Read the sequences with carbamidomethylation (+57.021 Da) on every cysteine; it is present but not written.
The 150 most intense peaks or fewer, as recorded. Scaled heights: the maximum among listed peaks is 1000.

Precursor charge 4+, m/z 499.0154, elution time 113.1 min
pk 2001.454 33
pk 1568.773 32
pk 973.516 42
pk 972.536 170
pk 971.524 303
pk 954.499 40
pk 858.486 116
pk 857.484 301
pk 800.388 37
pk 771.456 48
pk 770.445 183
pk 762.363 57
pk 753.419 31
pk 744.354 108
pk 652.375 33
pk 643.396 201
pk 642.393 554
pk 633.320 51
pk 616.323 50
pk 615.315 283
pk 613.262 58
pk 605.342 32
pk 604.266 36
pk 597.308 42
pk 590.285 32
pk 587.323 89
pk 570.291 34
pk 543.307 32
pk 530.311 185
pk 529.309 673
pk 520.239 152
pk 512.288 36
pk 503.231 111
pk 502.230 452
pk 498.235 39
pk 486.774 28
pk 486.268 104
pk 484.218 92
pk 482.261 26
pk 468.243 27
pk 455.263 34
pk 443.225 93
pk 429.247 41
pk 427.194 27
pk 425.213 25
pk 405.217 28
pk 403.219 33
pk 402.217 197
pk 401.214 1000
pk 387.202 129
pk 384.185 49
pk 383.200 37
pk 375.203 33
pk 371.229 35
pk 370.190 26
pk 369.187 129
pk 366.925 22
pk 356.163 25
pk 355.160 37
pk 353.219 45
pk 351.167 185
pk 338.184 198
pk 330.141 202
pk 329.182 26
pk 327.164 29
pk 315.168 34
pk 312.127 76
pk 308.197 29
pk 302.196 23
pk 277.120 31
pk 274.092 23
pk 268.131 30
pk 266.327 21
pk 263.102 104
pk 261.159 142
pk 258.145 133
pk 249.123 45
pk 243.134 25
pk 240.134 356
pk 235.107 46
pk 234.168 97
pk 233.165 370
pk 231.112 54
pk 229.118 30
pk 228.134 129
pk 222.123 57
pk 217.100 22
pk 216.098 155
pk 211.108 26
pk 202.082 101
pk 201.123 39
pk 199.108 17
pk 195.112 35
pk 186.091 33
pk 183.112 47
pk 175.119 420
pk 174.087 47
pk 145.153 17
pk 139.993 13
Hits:
1) EKFDLEFLNSQIKPER (prob. 99%)
Chemical formula: C90H141N23O28 | Intensity explained: 81% | From protein: Ribonucleoside-diphosphate reductase subunit alpha (nrdA, P55982) | Protein positions: 118-133 | Species: Helicobacter pylori | Precursor neutral mass: 1992.032 Da | Residues the ladder does not order: E1-K2, F7-L8, P14-E15
Fragment annotation: 401.214 [y3] | 529.309 [y4] | 642.393 [y5] | 502.230 [b4-H2O] | 175.119 [y1] | 233.165 [int. FL-CO] | 240.134 [b2-H2O] | 971.524 [y8] | 857.484 [y7] | 615.315 [b5-H2O] | 330.141 [int. NSQ] | 643.396 [y5 13C] | 402.217 [y3 13C] | 530.311 [y4 13C] | 770.445 [y6] | 972.536 [y8 13C] | 216.098 [int. SQ] | 520.239 [b4] | 261.159 [int. FL] | 258.145 [b2] | 387.202 [b3-H2O] | 228.134 [int. LN] | 858.486 [y7 13C] | 503.231 [b4-H2O 13C] | 744.354 [b6-H2O] | 486.268 [y8^2+] | 263.102 [int. FD] | 202.082 [int. NS] | 234.168 [int. FL-CO 13C] | 443.225 [int. LNSQ] | 312.127 [int. NSQ-H2O] | 762.363 [b6] | 633.320 [b5] | 616.323 [b5-H2O 13C] | 384.185 [y3-NH3] | 174.087 [int. NS-CO] | 235.107 [int. FD-CO] | 249.123 [int. EF-CO] | 429.247 [y7^2+] | 954.499 [y8-NH3] | 201.123 [int. DL-CO] | 383.200 [y3-H2O] | 512.288 [y4-NH3] | 315.168 [int. LNS] | 375.203 [int. FLN] | 403.219 [y3 13C2] | 277.120 [int. EF] | 753.419 [y6-NH3] | 229.118 [int. DL] | 486.774 [y8^2+ 13C] | 405.217 [b3] | 329.182 [int. SQI] | 243.134 [int. LE] | 217.100 [int. SQ 13C]

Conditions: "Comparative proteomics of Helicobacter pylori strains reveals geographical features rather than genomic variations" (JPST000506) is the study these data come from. Recorded for this sample: organism: Helicobacter pylori. The digest was prepared with trypsin.